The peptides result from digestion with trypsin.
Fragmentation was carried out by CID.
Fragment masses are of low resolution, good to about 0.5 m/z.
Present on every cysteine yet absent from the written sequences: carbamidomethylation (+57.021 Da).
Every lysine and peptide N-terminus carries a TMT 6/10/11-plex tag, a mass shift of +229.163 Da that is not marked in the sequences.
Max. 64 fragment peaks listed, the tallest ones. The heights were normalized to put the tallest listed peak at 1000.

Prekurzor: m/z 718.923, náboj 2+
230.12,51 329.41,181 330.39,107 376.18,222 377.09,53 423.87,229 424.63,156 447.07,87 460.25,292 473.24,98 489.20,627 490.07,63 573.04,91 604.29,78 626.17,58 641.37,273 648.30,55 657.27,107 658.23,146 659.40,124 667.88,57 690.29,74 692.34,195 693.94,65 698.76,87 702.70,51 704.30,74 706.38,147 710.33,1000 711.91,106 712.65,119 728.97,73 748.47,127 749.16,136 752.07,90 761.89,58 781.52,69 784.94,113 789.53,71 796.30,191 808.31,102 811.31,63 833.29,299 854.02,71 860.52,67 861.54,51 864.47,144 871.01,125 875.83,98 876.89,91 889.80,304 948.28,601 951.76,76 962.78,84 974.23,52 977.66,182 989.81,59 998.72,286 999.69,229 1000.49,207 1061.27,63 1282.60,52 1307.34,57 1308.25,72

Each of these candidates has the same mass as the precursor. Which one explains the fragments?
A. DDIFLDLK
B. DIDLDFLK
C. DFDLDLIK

A

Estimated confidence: fairly confident, 95%
Assigned peaks:
y1	376.18
y1 iso1	377.09
y5-H2O^2	423.87
b2	460.25
y2	489.20
y2 iso1	490.07
b3	573.04
y3	604.29
a4	692.34
b5	833.29
y5	864.47
b6	948.28
y6	977.66